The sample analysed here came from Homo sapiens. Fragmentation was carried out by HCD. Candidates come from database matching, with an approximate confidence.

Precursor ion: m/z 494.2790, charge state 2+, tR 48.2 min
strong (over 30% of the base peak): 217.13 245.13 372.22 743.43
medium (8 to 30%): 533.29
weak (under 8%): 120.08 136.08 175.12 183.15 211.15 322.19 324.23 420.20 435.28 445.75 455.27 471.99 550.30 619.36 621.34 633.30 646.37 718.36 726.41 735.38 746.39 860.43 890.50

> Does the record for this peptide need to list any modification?
None to report.

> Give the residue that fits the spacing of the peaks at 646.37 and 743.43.
Observed 97.06, residue mass 97.05, matched to proline (P).

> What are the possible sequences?
PFPLLMNR (prob. 99%)

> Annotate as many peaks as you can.
F immonium (120.08); y1 (175.12); int(PL-CO) (183.15); int(PL) (211.15); a2 (217.13); b2 (245.13); int(PLL) (324.23); y6²⁺ (372.22); y3 (420.20); y7²⁺ (445.75); b4 (455.27); y4 (533.29); y5 (646.37); y6-NH3 (726.41); y6 (743.43); y7 (890.50)

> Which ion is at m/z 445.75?
The peak at m/z 445.75 is y7²⁺: the last 7 residues (FPLLMNR), charge 2+.

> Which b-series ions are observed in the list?
b2 and b4.

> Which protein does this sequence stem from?
EF-hand domain-containing protein 1 (EFHC1, Q5JVL4), residues 287 to 294.